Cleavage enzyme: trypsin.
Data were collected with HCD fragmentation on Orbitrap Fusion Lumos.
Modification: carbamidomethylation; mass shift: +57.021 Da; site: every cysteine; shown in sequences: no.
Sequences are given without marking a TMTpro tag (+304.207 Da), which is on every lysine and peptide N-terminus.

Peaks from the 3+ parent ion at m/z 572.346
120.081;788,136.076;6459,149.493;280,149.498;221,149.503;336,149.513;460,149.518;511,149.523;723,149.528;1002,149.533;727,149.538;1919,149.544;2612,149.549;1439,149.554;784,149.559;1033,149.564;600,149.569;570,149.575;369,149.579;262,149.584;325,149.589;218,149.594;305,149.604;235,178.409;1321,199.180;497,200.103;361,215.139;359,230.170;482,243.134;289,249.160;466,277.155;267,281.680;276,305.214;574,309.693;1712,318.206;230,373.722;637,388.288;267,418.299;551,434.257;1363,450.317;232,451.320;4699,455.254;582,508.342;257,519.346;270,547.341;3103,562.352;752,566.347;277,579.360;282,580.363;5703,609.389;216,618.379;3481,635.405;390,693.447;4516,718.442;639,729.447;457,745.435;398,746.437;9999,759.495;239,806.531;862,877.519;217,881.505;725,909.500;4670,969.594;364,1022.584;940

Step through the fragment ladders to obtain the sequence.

Precursor record: m/z 572.346 | charge 3+ | neutral mass 1714.016 Da.

y ladder as read from the C-terminus, with water plus a proton (19.018) as the base:
y1 451.320: +432.302 = K(+304.21)
y2 580.363: +129.043 = E
y3 693.447: +113.084 = L/I
y4 806.531: +113.084 = L/I
y5 969.594: +163.063 = Y
Final y -> MH+: 745.43 = an unread stretch

b-ion ladder, read starting at the N-terminus, from a single proton (1.007):
b1 434.257: +433.250 = E with the terminal +304.21
b2 547.341: +113.084 = L/I
b3 618.379: +71.038 = A
b4 746.437: +128.058 = Q
b5 909.500: +163.063 = Y
b6 1022.584: +113.084 = L/I
From the last b ion up to MH+ less water: 674.43 = an unread stretch

The matching peptide is EIAQYLLEK; 1714.016 Da is its calculated mass. Caveat: nothing in these steps tells L from I.

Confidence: 99%
Annotation:
451.32 y1+
580.36 y2+
693.45 y3+
806.53 y4+
969.59 y5+
434.26 b1+
547.34 b2+
618.38 b3+
746.44 b4+
909.50 b5+
1022.58 b6+
562.35 y2-H2O+
281.68 y2-H2O++
519.35 a2+
718.44 a4+
881.51 a5+
566.35 precursor-H2O+++
200.10 AQ internal
215.14 LE-CO internal
243.13 LE internal
249.16 YL-CO internal
277.16 YL internal
136.08 imm. Y
305.21 tag ion